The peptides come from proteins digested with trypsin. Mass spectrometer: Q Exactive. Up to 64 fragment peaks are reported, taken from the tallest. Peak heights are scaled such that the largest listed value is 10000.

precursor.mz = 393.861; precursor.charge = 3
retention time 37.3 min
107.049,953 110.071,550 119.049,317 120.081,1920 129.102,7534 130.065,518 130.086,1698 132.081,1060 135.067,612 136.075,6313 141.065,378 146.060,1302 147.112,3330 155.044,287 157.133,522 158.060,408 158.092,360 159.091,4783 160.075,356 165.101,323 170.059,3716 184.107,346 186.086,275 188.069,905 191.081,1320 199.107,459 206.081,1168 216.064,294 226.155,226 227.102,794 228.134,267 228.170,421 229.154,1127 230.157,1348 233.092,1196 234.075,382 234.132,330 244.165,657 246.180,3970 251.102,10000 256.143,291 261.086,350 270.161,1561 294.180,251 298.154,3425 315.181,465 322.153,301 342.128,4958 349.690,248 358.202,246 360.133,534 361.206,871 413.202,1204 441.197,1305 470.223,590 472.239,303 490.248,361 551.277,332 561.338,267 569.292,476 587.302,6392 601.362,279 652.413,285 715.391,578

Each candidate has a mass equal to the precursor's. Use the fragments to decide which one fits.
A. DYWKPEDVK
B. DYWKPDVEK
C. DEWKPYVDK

Answer A: DYWKPEDVK. Matched b and y ions by option: 7 for A, 5 for B and 2 for C.

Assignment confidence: high
Matched peaks: y1 (147.11), y2 (246.18), y3 (361.21), y4 (490.25), y5 (587.30), y6 (715.39), y6++ (358.20), y1-H2O (129.10), y1-NH3 (130.09), y2-H2O (228.17), y2-NH3 (229.15), y4-H2O (472.24), y5-H2O (569.29), y6-NH3++ (349.69), b2-H2O (261.09), a2 (251.10), int(PE-CO) (199.11), int(KP) (226.16), int(PE) (227.10), int(WK) (315.18), int(PED) (342.13), int(PEDV) (441.20), int(KPED) (470.22), immonium Y (136.08), immonium W (159.09)